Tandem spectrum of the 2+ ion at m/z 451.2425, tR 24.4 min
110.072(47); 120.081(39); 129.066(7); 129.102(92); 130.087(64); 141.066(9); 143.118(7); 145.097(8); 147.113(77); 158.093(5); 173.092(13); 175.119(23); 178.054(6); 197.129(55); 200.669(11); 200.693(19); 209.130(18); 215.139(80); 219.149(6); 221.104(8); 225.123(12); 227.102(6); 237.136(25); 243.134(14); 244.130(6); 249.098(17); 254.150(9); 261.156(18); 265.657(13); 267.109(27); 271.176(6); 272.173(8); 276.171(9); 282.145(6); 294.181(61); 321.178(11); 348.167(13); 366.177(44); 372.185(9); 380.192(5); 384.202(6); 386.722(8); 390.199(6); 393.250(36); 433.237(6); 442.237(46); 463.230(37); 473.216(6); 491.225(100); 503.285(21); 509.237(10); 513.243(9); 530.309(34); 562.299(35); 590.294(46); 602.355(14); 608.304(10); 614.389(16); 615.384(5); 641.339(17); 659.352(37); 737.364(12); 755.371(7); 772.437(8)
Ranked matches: {"ELEHVFK": "99%"}
Modified residues: none
Chemical formula: C42H64N10O12
Calculated monoisotopic mass: 900.4705 Da
Cleavages seen: 6 of 6
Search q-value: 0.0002
Observed mass: 900.470 Da
Residues the ladder does not order: none
Assignments: 491.225 b4-H2O | 129.102 y1-H2O | 215.139 a2 | 147.113 y1 | 130.087 y1-NH3 | 294.181 y2 | 110.072 immonium H | 442.237 p-H2O²⁺ | 590.294 b5-H2O | 366.177 int EHV | 120.081 immonium F | 659.352 y5 | 393.250 y3 | 530.309 y4 | 267.109 int EH | 237.136 int HV | 249.098 int EH-H2O | 641.339 y5-H2O | 243.134 b2 | 265.657 y4²⁺ | 348.167 int EHV-H2O | 737.364 b6-H2O | 225.123 b2-H2O | 321.178 y5-H2O²⁺ | 509.237 b4 | 608.304 b5 | 276.171 y2-H2O | 513.243 int EHVF | 386.722 y6²⁺ | 772.437 y6 | 755.371 b6 | 384.202 int HVF | 380.192 int LEH

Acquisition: The sample originates from Tenebrio molitor. The study profiles the proteomes of adult yellow mealworm gonads to follow reproductive ageing. Ovaries and testes were taken from one eclosion cohort at 1, 20 and 50 days after eclosion: newly emerged adults, peak oviposition and post-peak. Recorded for this sample: material: ovary; time: 1 days post-eclosion. The proteins had been digested by trypsin. Fragmentation was carried out by HCD, with Q Exactive HF as the instrument.